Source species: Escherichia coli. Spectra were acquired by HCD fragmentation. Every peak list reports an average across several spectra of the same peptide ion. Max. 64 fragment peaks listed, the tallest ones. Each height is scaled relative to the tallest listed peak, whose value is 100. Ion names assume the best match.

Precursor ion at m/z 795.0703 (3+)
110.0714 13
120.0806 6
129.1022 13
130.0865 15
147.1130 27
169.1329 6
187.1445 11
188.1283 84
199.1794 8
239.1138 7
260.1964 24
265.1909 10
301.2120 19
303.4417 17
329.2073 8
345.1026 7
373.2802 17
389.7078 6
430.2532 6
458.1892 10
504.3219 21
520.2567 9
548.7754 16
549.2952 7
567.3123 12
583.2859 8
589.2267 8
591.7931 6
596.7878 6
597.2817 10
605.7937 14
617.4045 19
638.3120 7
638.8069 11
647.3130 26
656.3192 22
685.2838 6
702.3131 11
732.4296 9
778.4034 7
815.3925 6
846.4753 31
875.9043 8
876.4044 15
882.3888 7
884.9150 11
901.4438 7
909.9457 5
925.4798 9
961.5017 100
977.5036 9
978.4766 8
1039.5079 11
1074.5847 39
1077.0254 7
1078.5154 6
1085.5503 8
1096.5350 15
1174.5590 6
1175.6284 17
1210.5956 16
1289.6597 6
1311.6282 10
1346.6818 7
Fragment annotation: 147.1130: y1 +K; 260.1964: y2 +I; 373.2802: y3 +L; 187.1445: y3(2+); 504.3219: y4 +M; 617.4045: y5 +I; 732.4296: y6 +D; 846.4753: y7 +N; 961.5017: y8 +D; 1074.5847: y9 +L; 1175.6284: y10 +T; 1289.6597: y11 +N; 1346.6818: y12 +G; 909.9457: y16(2+); 978.4766: y17(2+) +H; 1085.5503: y19(2+) +IT; 129.1022: y1-18; 130.0865: y1-17; 901.4438: y16-17(2+); 1077.0254: y19-17(2+); 239.1138: TH internal; 345.1026: DND internal; 458.1892: LDND internal; 110.0714: imm(H); 120.0806: imm(F)
Possible sequences: {"[+100.0160]-IITHPNFNGNTLDNDIMLIK": "almost certain"}
Elemental formula: C105H167N27O34S
Backbone bonds with an ion: 15 of 19
Residues the ladder does not order: I2-T3, P5-N8